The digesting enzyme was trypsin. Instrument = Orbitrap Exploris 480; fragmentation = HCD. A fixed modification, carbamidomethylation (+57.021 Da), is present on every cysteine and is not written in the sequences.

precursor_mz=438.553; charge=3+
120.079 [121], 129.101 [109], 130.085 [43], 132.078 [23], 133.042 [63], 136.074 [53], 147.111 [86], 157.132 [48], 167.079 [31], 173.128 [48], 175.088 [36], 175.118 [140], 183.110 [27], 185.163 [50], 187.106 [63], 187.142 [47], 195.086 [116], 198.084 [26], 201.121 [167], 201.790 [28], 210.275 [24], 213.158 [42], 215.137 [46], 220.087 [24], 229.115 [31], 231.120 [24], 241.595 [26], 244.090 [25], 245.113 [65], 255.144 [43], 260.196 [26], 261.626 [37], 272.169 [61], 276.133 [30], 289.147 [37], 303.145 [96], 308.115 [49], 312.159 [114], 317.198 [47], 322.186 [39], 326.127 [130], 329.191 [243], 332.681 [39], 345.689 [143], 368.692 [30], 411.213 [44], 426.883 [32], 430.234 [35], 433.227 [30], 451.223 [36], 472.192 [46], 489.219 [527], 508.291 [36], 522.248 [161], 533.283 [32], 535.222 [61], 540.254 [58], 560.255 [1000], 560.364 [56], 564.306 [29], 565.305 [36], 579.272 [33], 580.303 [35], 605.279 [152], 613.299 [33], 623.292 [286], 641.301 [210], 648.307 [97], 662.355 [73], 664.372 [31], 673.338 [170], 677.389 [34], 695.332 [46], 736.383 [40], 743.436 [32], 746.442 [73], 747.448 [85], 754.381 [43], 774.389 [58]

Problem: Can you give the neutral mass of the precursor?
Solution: In daltons, 1312.637, from (m/z − 1.00728) × 3.

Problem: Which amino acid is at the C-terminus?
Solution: Arginine, written R.

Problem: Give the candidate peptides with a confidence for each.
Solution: HGMLTTIACGPR (confidence 99%)

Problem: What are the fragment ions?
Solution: 133.042 imm(C(cam)), 175.118 y1, 187.142 int. LT-CO, 195.086 b2, 215.137 int. LT, 245.113 y4^2+, 255.144 y2-NH3, 261.626 b5-H2O^2+, 272.169 y2, 308.115 b3-H2O, 326.127 b3, 329.191 y3, 368.692 b7-H2O^2+, 472.192 y4-NH3, 489.219 y4, 522.248 b5-H2O, 540.254 b5, 560.255 y5, 623.292 b6-H2O, 641.301 b6, 673.338 y6, 754.381 b7, 774.389 y7